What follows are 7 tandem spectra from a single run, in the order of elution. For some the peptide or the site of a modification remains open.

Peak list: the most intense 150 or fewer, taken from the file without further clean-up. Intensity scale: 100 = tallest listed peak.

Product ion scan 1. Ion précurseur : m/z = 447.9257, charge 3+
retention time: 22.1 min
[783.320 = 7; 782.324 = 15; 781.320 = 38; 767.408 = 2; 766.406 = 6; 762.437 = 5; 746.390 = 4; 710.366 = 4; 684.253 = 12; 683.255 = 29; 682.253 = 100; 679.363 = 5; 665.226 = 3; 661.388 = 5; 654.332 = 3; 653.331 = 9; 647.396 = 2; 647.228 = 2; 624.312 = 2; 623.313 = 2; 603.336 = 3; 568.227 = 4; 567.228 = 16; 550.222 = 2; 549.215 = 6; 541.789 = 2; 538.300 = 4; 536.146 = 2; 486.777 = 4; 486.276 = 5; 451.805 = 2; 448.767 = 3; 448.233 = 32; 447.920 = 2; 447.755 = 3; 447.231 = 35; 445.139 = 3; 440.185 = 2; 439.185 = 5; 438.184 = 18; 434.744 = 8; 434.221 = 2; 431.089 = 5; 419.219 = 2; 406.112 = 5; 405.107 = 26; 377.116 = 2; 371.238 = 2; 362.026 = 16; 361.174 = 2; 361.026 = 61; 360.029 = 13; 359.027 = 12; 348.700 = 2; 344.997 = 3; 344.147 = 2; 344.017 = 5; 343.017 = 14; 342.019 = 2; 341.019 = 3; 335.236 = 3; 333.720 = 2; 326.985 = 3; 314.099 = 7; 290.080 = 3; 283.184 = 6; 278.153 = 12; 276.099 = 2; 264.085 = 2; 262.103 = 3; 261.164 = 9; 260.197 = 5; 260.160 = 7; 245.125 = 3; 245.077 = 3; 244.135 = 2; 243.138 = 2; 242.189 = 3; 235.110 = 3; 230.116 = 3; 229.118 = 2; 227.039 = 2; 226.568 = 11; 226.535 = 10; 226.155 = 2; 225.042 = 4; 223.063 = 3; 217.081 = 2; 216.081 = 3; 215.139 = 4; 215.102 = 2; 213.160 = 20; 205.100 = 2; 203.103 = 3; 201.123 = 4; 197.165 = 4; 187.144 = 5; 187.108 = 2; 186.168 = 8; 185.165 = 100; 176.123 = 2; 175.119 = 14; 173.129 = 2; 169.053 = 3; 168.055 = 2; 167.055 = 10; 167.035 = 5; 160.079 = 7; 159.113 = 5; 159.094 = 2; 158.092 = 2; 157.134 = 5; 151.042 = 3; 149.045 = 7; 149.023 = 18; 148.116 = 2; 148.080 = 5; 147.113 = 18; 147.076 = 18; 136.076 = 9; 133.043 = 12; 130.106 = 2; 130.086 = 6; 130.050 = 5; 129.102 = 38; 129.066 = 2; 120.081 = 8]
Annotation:
147.113  y1 +K
260.197  y2 +L
746.390  y6
486.276  y8++ +PK
242.189  b2 +KL
541.789  b9++
129.102  y1-H2O
130.086  y1-NH3
419.219  b7-NH3++
130.106  y1-H2O iso1
148.116  y1 iso1
486.777  y8++ iso1
Proposed sequence: KLEPKEEVELK (0.25)

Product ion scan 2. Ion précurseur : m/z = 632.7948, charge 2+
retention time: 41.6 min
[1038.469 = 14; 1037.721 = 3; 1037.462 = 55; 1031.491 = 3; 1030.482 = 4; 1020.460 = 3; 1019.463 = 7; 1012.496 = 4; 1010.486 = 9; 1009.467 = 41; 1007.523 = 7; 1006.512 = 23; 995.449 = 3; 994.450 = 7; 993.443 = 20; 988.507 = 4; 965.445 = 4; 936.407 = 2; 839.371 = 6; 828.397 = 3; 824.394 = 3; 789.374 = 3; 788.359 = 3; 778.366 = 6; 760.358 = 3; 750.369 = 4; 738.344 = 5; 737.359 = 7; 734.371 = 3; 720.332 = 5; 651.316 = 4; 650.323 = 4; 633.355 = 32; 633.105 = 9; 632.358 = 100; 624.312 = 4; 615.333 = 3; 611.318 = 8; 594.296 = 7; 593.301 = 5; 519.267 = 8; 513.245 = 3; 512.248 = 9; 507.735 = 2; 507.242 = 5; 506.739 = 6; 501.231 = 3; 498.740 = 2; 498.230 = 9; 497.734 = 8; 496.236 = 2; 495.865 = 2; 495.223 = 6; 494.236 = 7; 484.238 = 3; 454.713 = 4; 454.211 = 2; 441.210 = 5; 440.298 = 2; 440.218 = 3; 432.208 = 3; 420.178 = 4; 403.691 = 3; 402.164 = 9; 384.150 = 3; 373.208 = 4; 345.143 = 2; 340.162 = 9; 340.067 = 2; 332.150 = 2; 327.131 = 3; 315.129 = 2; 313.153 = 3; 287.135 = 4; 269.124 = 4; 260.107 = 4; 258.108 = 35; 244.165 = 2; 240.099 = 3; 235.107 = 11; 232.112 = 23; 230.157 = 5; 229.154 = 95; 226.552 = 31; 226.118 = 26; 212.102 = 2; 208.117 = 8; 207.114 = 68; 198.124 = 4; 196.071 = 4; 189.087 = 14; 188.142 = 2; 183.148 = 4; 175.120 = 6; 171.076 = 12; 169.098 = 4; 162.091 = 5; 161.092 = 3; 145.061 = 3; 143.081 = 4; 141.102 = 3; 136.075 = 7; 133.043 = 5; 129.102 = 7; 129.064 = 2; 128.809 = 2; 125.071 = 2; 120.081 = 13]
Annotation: none
Proposed sequence: unidentified

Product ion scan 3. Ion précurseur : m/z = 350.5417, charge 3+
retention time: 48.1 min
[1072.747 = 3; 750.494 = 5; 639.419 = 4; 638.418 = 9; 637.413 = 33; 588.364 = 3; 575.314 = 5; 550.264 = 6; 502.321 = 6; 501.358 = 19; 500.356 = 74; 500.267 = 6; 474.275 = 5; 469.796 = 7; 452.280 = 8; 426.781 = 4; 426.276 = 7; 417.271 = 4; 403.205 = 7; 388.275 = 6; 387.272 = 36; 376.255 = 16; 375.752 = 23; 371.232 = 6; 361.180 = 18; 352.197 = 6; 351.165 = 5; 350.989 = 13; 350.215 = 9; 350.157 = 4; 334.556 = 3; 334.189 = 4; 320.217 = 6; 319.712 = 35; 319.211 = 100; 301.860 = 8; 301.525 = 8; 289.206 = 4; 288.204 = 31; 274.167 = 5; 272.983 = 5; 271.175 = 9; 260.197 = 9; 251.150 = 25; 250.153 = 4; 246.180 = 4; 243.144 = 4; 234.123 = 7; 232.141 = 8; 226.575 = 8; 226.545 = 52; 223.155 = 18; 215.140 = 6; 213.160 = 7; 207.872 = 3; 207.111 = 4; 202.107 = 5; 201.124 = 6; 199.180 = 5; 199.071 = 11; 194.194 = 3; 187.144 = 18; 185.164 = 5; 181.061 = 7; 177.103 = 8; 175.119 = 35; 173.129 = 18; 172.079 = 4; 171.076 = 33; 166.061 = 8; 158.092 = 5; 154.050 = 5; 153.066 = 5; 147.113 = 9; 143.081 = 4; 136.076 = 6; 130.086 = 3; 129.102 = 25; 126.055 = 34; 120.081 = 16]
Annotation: none
Proposed sequence: no reliable match

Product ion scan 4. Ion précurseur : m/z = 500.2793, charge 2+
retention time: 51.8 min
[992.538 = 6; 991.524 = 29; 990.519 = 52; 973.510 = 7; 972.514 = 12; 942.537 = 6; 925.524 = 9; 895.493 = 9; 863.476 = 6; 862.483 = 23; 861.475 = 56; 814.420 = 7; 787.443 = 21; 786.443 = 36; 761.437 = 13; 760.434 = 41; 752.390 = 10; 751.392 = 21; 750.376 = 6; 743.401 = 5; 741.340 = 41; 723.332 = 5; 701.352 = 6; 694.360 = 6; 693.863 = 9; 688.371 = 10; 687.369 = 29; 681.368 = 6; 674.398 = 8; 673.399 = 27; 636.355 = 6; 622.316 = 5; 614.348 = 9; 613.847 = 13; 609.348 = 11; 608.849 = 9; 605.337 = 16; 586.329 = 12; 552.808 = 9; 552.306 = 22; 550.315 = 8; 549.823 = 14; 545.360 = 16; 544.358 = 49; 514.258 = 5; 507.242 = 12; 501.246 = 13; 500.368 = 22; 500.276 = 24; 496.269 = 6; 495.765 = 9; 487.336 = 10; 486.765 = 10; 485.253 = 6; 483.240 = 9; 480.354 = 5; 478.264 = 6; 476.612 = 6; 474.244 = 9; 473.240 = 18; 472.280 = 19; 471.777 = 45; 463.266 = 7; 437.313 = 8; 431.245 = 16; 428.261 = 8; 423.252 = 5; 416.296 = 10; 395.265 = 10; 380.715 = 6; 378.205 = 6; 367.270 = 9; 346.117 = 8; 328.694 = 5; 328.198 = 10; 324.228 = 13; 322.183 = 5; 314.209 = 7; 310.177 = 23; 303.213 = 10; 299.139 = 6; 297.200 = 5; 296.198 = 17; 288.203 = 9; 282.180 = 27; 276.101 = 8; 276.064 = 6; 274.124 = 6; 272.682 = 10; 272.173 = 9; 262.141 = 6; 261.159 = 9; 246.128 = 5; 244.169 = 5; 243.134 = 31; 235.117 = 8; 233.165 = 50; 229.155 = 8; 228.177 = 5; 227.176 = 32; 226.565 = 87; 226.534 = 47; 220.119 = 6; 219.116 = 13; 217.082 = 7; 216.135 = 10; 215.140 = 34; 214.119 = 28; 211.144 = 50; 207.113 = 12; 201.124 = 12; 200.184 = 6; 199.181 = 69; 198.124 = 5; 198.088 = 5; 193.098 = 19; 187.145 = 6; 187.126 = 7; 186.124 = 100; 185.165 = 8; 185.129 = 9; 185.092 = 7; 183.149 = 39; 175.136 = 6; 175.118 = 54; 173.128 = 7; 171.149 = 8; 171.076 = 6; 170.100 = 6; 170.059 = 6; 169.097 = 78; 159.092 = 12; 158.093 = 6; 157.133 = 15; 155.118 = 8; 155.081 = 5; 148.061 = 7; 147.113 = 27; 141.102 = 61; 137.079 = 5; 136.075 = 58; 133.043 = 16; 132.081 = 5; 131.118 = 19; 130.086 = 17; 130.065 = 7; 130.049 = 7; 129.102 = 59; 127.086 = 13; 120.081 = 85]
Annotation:
147.113  y1 +K
310.177  y2 +Y
473.240  y3 +Y
586.329  y4 +L
687.369  y5 +T
786.443  y6 +V
214.119  b2 +NV
129.102  y1-H2O
130.086  y1-NH3
186.124  a2
500.276  prec++
136.075  imm Y
137.079  imm Y iso1
187.126  a2 iso1
474.244  y3 iso1
688.371  y5 iso1
787.443  y6 iso1
Proposed sequence: NVVTLYYK (0.95)
Chemical formula: C48H74N10O13 | Precursor mass error: +0.4 ppm | Matched intensity: 19% | Bonds covered: 6 of 7 | From protein: DNA integrity scanning protein DisA (CBS1_01135, A0ABX5QQ44) | Species: Fervidobacterium changbaicum | Residues the ladder does not order: N1-V2

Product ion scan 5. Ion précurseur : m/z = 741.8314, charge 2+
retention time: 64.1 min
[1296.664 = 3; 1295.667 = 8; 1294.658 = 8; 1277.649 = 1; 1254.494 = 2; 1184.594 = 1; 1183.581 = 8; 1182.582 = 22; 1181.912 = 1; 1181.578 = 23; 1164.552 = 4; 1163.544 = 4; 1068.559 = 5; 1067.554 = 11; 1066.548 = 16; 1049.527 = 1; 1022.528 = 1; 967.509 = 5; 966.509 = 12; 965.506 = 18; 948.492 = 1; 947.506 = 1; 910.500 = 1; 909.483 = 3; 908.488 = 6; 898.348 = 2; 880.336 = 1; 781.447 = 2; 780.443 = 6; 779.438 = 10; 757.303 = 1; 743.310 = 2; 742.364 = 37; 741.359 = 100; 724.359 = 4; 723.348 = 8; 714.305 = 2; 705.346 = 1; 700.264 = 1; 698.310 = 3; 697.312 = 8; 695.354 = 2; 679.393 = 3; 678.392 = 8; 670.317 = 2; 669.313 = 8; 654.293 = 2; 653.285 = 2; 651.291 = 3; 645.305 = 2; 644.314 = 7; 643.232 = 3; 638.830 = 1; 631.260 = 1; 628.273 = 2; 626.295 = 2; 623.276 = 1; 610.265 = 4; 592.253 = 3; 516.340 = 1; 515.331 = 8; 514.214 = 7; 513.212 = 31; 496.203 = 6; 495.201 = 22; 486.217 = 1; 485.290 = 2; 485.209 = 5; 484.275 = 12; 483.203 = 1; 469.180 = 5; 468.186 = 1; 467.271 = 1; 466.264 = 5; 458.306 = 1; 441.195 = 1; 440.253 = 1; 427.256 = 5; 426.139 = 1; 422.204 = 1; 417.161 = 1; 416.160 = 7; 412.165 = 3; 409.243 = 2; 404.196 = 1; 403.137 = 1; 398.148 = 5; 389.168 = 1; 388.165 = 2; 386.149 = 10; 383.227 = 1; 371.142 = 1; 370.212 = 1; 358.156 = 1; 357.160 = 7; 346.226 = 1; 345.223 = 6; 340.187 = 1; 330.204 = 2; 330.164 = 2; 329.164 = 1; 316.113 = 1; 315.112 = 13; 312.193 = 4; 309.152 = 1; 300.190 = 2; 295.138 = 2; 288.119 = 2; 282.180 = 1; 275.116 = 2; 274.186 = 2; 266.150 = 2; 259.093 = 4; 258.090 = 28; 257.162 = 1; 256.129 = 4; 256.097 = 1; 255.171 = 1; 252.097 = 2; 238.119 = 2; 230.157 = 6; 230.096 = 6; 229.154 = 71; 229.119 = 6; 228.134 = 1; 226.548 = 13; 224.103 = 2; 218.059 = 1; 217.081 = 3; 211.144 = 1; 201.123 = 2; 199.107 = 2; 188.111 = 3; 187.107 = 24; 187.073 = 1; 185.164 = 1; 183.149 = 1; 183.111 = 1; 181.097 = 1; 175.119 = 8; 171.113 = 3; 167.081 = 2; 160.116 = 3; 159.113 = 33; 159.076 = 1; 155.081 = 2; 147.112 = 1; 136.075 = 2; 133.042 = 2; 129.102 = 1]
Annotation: none
Proposed sequence: not identified

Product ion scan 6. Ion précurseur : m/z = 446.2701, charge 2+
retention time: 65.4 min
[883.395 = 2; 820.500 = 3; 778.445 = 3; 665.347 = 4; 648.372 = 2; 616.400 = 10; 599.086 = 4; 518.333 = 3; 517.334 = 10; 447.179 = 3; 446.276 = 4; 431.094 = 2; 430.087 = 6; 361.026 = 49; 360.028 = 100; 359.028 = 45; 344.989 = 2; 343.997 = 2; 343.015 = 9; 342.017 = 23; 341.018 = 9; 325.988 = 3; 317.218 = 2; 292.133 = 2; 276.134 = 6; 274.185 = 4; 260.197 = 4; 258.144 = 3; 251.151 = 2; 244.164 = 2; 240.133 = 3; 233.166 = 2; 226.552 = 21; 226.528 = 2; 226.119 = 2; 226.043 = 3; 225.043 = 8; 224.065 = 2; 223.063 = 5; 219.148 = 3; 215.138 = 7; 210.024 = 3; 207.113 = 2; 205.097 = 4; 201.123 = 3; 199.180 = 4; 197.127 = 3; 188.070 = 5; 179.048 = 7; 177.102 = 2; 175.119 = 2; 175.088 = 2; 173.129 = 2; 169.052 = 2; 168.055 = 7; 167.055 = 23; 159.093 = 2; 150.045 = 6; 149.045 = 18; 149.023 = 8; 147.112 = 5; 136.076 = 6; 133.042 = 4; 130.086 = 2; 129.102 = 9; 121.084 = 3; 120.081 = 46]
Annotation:
147.112  y1 +K
260.197  y2 +I
517.334  y4 +EK
616.400  y5 +V
276.134  b2 +KM(ox)
129.102  y1-H2O
130.086  y1-NH3
518.333  y4 iso1
Proposed sequence: KM(ox)VEKIK (0.45)

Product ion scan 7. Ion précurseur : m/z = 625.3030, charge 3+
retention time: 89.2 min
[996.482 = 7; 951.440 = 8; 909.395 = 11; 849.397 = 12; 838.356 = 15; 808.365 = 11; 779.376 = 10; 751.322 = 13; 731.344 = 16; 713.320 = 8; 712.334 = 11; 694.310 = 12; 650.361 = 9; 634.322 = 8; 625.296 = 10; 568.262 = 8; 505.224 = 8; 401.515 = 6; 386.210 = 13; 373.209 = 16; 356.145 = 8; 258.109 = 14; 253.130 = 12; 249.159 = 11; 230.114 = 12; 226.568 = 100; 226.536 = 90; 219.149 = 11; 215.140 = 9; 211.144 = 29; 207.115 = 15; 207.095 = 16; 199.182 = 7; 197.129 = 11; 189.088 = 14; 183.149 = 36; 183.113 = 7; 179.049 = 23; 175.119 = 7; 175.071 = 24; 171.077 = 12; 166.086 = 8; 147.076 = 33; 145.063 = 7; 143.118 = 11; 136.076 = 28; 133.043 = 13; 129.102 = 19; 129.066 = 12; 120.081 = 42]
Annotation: none
Proposed sequence: unassigned

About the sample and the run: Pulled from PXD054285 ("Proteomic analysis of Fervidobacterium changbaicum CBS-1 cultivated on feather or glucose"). The biological source of the sample is Fervidobacterium changbaicum. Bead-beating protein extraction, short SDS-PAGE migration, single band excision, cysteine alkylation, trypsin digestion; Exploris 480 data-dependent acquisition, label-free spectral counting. Experimental condition: strain: CBS-1; genome: CP026721. Enzymatic digestion was performed using trypsin. MS/MS acquired on Orbitrap Exploris 480.